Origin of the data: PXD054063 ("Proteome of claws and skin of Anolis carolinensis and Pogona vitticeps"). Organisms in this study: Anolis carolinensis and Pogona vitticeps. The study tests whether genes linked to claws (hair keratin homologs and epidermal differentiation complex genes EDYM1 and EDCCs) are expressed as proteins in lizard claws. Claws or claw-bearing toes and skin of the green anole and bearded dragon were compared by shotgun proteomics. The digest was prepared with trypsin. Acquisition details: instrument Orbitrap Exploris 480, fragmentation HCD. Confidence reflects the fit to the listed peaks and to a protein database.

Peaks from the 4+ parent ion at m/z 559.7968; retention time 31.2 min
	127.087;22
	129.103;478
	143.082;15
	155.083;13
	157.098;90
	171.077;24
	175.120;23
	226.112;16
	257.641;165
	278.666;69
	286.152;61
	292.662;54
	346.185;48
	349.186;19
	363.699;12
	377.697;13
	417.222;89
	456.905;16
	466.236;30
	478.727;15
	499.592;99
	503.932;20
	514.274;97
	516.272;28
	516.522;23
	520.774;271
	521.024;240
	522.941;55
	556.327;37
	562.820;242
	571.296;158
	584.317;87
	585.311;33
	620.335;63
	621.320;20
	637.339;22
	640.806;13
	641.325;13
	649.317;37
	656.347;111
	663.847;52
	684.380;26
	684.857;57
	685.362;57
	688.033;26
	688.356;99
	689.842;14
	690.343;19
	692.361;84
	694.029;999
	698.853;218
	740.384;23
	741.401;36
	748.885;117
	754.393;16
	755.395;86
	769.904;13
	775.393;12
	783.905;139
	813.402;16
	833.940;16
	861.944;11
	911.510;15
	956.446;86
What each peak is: 127.087 -> internal GP-CO | 129.103 -> a2 | 143.082 -> internal P[+15.9949]G-CO | 155.083 -> internal GP | 157.098 -> b2 | 171.077 -> internal P[+15.9949]G | 175.120 -> y1 | 257.641 -> y5++ | 286.152 -> y6++ | 346.185 -> y3 | 417.222 -> y4 | 466.236 -> b15+++ | 499.592 -> y16+++ | 514.274 -> y5 | 520.774 -> y22++++ | 521.024 -> y22++++ 13C | 562.820 -> y12++ | 571.296 -> y6 | 584.317 -> internal P[+15.9949]GSRGL | 620.335 -> y13++ | 637.339 -> y20+++ | 656.347 -> y21+++ | 663.847 -> y14++ | 684.380 -> y7 | 689.842 -> b15-H2O++ | 690.343 -> b15-NH3++ | 692.361 -> y15++ | 694.029 -> y22+++ | 698.853 -> b15++ | 748.885 -> y16++ | 833.940 -> y18++ | 861.944 -> b19++ | 911.510 -> y10
Ranked matches:
  GVP[+15.9949]GSRGLP[+15.9949]GSDGRAGVIGPAGNR, fairly confident, 85%
  something unlisted, doubtful, 15%
Precursor mass error: +5.0 ppm | Share of listed intensity explained: 78% | Protein match: Collagen alpha-2(I) chain (COL1A2, A0ABM5GML4) | Residues: 381-404 | Residues whose order the peaks leave open: G1-V2, S5-R6, G7-L8, G13-R14, G16-V17, G22-N23